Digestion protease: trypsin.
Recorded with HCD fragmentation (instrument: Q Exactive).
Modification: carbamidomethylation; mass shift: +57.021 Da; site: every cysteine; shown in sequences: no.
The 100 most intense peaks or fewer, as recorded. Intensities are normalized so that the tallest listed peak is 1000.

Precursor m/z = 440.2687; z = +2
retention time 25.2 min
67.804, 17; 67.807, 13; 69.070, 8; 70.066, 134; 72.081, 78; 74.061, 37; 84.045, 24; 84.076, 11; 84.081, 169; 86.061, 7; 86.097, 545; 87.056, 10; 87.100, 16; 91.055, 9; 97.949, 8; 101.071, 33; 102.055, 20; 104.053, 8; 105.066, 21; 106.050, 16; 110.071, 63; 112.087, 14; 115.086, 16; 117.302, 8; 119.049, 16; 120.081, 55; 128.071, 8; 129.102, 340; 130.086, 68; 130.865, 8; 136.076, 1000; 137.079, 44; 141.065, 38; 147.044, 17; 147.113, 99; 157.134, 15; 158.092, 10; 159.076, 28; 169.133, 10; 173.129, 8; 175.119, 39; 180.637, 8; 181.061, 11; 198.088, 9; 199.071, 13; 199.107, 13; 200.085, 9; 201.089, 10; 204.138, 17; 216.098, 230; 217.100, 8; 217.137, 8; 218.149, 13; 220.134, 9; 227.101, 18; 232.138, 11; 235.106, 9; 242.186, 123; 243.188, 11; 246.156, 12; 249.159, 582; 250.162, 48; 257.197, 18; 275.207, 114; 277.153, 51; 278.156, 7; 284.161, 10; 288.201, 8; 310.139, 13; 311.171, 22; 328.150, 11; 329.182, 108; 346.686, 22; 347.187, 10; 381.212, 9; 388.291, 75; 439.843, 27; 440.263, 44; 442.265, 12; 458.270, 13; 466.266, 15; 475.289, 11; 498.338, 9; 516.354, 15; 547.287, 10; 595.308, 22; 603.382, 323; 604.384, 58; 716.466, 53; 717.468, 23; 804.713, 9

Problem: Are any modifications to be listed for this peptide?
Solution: No modifications to list.

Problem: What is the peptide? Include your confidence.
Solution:
#1 YISQLKK [0.99]

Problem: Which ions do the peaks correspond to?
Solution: imm. Y at 136.08, a2 at 249.16, imm. L/I at 86.10, y1-H2O at 129.10, y5 at 603.38, int(SQ) at 216.10, imm. K-NH3 at 84.08, int(LK) at 242.19, y2 at 275.21, int(ISQ) at 329.18, y1 at 147.11, y3 at 388.29, y1-NH3 at 130.09, y5 iso1 at 604.38, y6 at 716.47, b2 at 277.15, a2 iso1 at 250.16, imm. Y iso1 at 137.08, imm. Q at 101.07, imm. Q-NH3 at 84.05, y6 iso1 at 717.47, int(ISQ-H2O) at 311.17, y2-H2O at 257.20, imm. L/I iso1 at 87.10, y4 at 516.35, int(ISQL) at 442.27, int(LK) iso1 at 243.19, int(SQ-H2O) at 198.09, y4-H2O at 498.34, int(SQ) iso1 at 217.10, b2 iso1 at 278.16

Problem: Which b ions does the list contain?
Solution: b2.